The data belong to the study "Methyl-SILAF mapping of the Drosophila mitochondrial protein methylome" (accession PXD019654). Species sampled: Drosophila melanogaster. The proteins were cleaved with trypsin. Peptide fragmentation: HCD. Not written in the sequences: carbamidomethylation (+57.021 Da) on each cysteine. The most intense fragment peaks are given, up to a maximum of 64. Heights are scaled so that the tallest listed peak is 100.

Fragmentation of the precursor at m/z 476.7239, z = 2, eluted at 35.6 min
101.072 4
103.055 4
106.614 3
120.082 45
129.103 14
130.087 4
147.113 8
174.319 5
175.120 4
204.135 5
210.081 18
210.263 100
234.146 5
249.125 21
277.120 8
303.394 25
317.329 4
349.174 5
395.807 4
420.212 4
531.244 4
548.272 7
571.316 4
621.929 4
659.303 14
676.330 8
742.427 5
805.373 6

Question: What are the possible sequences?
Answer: FEQQASDK, firm, 99%

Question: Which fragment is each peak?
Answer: 120.082: Imm-F | 249.125: a2 | 659.303: y6-NH3 | 129.103: y1-H2O | 676.330: y6 | 147.113: y1 | 277.120: b2 | 548.272: y5 | 805.373: y7 | 349.174: y3 | 531.244: y5-NH3 | 420.212: y4 | 130.087: y1-NH3 | 101.072: Imm-Q

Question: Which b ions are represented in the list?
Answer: b2.

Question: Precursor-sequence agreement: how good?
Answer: That is an error of +3.6 ppm, since the calculated m/z is 476.7222.